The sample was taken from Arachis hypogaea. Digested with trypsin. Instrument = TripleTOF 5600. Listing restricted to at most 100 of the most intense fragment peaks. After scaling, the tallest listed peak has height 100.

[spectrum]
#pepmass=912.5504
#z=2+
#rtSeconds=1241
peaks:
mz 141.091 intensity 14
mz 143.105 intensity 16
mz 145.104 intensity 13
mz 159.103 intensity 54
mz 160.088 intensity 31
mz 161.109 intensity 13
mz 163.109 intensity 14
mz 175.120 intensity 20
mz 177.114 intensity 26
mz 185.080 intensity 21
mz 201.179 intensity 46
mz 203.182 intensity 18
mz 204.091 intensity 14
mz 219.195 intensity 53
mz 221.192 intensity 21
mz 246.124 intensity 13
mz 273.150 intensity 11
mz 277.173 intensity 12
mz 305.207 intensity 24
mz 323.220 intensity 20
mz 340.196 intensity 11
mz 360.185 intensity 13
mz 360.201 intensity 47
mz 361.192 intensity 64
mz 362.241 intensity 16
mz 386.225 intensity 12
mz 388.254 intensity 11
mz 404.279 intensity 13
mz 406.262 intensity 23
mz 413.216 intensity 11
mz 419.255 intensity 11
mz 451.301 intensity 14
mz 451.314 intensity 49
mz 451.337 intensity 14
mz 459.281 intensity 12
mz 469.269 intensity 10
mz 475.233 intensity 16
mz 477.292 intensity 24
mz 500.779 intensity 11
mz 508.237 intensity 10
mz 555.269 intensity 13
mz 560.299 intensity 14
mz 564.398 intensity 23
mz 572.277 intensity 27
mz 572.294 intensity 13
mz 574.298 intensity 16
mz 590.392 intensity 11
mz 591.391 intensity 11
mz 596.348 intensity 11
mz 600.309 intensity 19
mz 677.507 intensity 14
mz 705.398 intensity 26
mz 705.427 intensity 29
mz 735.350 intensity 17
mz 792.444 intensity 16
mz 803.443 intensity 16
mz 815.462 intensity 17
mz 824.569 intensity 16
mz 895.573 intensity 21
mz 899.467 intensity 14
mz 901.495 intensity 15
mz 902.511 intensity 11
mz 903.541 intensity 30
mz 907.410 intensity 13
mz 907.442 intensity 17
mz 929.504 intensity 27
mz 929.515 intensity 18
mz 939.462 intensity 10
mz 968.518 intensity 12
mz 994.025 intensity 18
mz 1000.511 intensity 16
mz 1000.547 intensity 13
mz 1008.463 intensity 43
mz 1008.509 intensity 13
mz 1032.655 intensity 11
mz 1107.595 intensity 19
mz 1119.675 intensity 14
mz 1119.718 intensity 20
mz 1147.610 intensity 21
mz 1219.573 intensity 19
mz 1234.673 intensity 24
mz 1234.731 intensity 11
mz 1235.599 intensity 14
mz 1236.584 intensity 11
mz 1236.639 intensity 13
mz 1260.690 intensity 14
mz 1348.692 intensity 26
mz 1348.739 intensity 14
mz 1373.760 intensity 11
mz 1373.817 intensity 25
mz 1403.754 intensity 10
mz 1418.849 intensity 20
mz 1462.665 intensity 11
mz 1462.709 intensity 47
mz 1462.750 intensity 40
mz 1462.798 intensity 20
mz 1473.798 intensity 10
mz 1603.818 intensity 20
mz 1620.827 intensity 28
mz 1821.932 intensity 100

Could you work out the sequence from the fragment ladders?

Precursor m/z 912.5504, charge 2+, neutral mass 1823.086 Da.

y ions: C-terminus first, starting mass water plus a proton (19.018):
y1 451.314: +432.296 = K(+304.21)
y2 564.398: +113.084 = L/I
y4 824.569: +260.171 = a gap that could be F + L/I
y6 1032.655: +208.086 = a gap that could be A + H
y7 1119.675: +87.020 = S
Remaining mass between the last y ion and MH+: 704.42 = a gap (residues unknown)

We read the b series from the N-terminus, starting from a proton (1.007):
b1 406.262: +405.255 = T with the terminal +304.21
b2 477.292: +71.030 = A
b3 590.392: +113.100 = L/I
b5 792.444: +202.052 = a gap that could be D + S
b6 929.504: +137.060 = H
b7 1000.547: +71.043 = A
b8 1147.610: +147.063 = F
b9 1260.690: +113.080 = L/I
b10 1373.760: +113.070 = L/I
Step from the final b ion to the whole peptide (MH+ - H2O): 432.32 = K(+304.21)

b 590.392 plus y 1119.675 differs from the neutral mass plus two protons by 115.03 = D

Result: (itraq8)-TAIDSHAFLLK(itraq8), 1823.077 Da (calculated). The mass differences alone cannot distinguish L from I.

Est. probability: 99%
Assignments:
mz,ion
451.314,y1
903.541,precursor-H2O 2+
929.504,b6
705.398,b4
477.292,b2
406.262,b1
564.398,y2
1147.610,b8
1418.849,y10
792.444,b5
824.569,y4
574.298,b8 2+
1260.690,b9
1119.675,y7
1000.547,b7
459.281,b2-H2O
500.779,b7 2+
590.392,b3
1234.731,y8
1373.760,b10
1032.655,y6